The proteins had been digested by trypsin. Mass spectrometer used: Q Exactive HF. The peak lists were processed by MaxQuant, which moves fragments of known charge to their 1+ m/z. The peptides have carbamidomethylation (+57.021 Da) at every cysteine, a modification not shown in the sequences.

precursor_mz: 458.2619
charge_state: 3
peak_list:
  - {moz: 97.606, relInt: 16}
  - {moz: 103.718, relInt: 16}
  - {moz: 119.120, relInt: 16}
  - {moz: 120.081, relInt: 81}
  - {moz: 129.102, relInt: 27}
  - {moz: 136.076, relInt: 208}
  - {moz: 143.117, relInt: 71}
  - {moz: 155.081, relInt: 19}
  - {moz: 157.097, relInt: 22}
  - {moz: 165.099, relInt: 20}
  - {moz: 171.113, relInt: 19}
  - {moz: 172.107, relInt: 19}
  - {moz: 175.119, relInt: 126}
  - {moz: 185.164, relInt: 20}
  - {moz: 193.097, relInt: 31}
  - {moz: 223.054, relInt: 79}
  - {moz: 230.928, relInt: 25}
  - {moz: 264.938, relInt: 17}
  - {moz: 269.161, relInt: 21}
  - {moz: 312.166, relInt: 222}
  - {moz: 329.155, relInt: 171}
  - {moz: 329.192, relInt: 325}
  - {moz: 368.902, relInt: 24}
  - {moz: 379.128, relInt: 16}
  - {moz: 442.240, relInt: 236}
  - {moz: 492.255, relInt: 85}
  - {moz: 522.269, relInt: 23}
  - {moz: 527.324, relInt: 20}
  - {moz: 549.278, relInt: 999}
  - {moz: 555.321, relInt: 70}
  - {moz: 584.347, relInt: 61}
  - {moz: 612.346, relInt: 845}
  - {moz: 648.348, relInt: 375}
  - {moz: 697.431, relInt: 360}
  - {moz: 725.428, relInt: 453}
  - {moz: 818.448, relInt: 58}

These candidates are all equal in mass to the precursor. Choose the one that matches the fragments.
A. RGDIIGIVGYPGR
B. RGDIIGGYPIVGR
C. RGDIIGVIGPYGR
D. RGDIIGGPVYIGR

RGDIIGIVGYPGR, option A.

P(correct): 99%
Explained peaks:
mz,ion
129.10,int. VG-CO
136.08,immonium Y
143.12,int. IG-CO
155.08,int. PG
157.10,int. VG
165.10,y3++
171.11,int. IG
175.12,y1
269.16,b5-H2O++
312.17,y3-NH3
329.16,b3
329.19,y3
442.24,b4
492.26,y4
549.28,y5
555.32,b5
584.35,a6
612.35,b6
648.35,y6
697.43,a7
725.43,b7
818.45,y8